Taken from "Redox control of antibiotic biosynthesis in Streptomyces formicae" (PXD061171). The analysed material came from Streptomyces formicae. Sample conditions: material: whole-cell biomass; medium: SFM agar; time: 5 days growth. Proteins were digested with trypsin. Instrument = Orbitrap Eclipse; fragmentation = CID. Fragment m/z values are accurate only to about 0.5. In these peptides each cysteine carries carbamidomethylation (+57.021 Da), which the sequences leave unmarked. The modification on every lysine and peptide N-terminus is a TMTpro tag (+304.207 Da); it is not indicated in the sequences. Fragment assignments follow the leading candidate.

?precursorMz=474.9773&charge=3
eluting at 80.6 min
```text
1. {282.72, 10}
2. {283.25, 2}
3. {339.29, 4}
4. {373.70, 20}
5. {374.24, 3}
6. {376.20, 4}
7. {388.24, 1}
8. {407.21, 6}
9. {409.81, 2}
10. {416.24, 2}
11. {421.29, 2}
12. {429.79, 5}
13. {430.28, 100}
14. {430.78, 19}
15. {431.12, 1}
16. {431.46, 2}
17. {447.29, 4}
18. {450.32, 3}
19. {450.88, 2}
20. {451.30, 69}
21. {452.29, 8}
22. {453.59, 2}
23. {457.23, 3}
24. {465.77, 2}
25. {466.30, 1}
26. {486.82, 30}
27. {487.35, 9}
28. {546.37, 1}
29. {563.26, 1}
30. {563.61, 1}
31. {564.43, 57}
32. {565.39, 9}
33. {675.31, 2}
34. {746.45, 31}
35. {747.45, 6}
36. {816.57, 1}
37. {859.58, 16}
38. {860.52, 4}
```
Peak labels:
m/z 451.30: y1
m/z 564.43: y2
m/z 282.72: y2++
m/z 339.29: y3++
m/z 376.20: b1
m/z 447.29: b2
m/z 746.45: b5
m/z 373.70: b5++
m/z 859.58: b6
m/z 430.28: b6++
m/z 486.82: b7++
m/z 421.29: b6-H2O++
m/z 452.29: y1 13C
m/z 565.39: y2 13C
m/z 747.45: b5 13C
m/z 860.52: b6 13C
Best hit: AALDAIIK (confidence 0.99)
PTMs: only the fixed ones
Molecular formula: C53[13C]14H117N11[15N]4O17
Monoisotopic mass: 1421.9103 Da
Bonds covered: 5 of 7
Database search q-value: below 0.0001
Precursor neutral mass: 1421.910 Da
Residues the ladder does not order: L3-A5